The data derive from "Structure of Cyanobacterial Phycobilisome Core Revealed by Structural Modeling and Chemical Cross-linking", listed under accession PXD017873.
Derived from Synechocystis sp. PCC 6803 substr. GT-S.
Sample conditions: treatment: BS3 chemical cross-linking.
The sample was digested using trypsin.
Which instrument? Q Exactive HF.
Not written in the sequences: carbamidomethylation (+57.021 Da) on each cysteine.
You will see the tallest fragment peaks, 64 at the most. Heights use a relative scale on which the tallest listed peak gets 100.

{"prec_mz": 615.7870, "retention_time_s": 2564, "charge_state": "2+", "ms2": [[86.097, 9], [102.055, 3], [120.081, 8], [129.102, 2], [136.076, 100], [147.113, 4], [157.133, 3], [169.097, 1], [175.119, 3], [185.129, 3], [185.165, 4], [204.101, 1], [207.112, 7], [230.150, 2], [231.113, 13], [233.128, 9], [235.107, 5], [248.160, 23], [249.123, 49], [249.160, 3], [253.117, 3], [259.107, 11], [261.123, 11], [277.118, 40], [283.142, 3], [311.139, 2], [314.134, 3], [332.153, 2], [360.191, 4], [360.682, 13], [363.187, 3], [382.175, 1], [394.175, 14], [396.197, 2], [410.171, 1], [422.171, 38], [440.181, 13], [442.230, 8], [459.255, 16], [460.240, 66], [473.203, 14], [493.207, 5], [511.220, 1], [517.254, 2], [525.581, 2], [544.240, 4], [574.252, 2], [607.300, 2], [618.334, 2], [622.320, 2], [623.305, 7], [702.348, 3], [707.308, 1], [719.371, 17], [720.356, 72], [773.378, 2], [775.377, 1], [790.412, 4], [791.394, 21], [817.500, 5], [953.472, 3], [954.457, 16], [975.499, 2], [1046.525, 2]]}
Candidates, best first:
1. EFYAPYPN[Deamidated]TK (0.99)
Mods: deamidation on N8
Chemical formula: C59H79N11O18
Theoretical neutral mass: 1229.5605 Da
Precursor error: -0.8 ppm
Explained intensity: 82%
Measured neutral mass: 1229.559 Da
Ion assignments: 102.055 [a1], 120.081 [Imm-F], 129.102 [y1-H2O], 136.076 [Imm-Y], 147.113 [y1], 169.097 [AP internal], 207.112 [YA-CO internal], 230.150 [y2-H2O], 233.128 [PY-CO internal], 235.107 [YA internal], 248.160 [y2], 249.123 [a2], 259.107 [b2-H2O], 261.123 [PY internal], 277.118 [b2], 283.142 [FY-CO internal], 311.139 [FY internal], 314.134 [PN[Deamidated]T internal], 360.682 [y6++], 363.187 [y3], 382.175 [FYA internal], 396.197 [y7++], 422.171 [b3-H2O], 440.181 [b3], 442.230 [y4-H2O], 460.240 [y4], 473.203 [PYPN[Deamidated] internal], 493.207 [b4-H2O], 511.220 [b4], 574.252 [PYPN[Deamidated]T internal], 623.305 [y5], 702.348 [y6-H2O], 720.356 [y6], 773.378 [y7-H2O], 791.394 [y7], 954.457 [y8]